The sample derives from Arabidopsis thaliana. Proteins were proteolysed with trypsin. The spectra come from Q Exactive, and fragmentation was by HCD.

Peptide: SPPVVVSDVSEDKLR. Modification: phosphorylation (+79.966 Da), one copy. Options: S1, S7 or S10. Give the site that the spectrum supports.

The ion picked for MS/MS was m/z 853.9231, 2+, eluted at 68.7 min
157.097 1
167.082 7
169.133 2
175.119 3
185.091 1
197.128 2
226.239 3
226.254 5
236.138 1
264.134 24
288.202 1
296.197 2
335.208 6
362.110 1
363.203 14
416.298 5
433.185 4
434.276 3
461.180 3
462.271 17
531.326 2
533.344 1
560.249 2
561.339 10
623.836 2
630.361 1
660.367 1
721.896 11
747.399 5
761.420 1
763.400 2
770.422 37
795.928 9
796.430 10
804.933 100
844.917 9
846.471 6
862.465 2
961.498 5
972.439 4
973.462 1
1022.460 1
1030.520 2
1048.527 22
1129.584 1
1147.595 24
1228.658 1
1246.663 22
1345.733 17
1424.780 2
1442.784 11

S1 is the site: S[Phospho]PPVVVSDVSEDKLR. The evidence from y14^2 at 770.422, y9 at 1048.527 and y10 at 1147.595 fits S1 and not S7. It is S1, and not S10, that fits y14^2 at 770.422, y9 at 1048.527 and y10 at 1147.595.

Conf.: 0.99
Matched peaks:
804.933: precursor-H3PO4^2
770.422: y14^2
1147.595: y10
264.134: b3-H3PO4
1048.527: y9
1246.663: y11
462.271: b5-H3PO4
1345.733: y12
363.203: b4-H3PO4
1442.784: y13
721.896: y13^2
561.339: b6-H3PO4
844.917: precursor-H2O^2
167.082: b2-H3PO4
846.471: y7
747.399: y6
961.498: y8
416.298: y3
433.185: a4
175.119: y1
461.180: b4
560.249: b5
623.836: y11^2
197.128: PV internal
763.400: b8-H3PO4
296.197: PVV internal
169.133: PV-CO internal
531.326: y4
862.465: b9-H3PO4
1424.780: y13-H2O
1030.520: y9-H2O
288.202: y2
1228.658: y11-H2O
362.110: b3
1129.584: y10-H2O
761.420: y14-H2O^2
660.367: y5